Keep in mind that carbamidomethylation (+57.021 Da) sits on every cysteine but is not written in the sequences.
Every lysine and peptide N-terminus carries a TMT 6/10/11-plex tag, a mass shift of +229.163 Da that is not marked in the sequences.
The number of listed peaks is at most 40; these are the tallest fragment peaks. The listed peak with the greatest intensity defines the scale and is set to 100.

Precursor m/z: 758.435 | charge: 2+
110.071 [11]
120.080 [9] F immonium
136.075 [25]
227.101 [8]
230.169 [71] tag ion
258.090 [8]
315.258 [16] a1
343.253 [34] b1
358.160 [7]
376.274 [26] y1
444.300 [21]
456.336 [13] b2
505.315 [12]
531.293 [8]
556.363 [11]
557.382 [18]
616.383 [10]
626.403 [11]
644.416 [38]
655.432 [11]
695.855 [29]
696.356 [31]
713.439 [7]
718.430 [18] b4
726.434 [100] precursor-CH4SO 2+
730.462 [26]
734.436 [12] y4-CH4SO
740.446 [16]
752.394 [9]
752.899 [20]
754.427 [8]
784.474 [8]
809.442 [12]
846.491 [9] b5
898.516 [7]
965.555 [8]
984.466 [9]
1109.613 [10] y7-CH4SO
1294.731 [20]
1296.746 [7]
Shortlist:
* LLFDQFM(+15.99)K [0.99]
Mods: oxidation on M7
Molecular formula: C66[13C]8H116N12[15N]2O17S
Cleavages seen: 5 of 7
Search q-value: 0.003
Residues whose order the peaks leave open: F3-D4, F6-M7

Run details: Sample species: Felis catus. The peptides result from digestion with trypsin. Which instrument? Orbitrap Fusion Lumos.